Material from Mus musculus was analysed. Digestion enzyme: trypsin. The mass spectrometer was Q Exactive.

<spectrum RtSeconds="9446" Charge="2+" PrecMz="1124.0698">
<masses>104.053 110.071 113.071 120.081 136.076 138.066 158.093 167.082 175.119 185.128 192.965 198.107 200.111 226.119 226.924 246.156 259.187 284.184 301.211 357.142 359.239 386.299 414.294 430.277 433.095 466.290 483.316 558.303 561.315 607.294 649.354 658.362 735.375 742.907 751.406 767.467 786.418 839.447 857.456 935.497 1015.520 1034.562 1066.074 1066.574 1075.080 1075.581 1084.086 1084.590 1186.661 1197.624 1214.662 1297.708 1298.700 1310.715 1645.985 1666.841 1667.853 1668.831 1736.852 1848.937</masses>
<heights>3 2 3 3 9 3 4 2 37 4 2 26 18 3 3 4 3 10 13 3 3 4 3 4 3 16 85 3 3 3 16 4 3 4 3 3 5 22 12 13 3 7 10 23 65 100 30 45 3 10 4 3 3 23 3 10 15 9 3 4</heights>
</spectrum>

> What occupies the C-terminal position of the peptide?
R = arginine.

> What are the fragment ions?
y1 +R 175.119 | y2 +A 246.156 | y3 +L 359.239 | y4 +A 430.277 | y5 +M 561.315 | y9 935.497 | y10 +V 1034.562 | y11 +Y 1197.624 | y12 +I 1310.715 | y16 1666.841 | b1 +[iTRAQ4plex]-R 301.211 | b2 +L 414.294 | b5 +S[Phospho]PG 735.375 | b9^2 607.294 | y1-NH3 158.093 | y18-H3PO4 1848.937 | b3-H3PO4 483.316 | b7-H3PO4 839.447 | b9-H3PO4^2 558.303 | b10-H3PO4 1214.662 | b11-H3PO4^2 658.362 | b13-H3PO4^2 751.406 | b14-H2O 1668.831 | a2 386.299 | precursor-H3PO4^2 1075.080 | internal AL 185.128 | internal PGSD 357.142 | M immonium 104.053 | Y immonium 136.076 | precursor-H3PO4^2 iso1 1075.581 | y16 iso1 1667.853

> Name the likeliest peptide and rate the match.
  [iTRAQ4plex]-RLS[Phospho]PGSDIYVTVSSMALAR: secure, 98%

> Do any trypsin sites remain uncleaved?
Yes: after R1 (1 in all).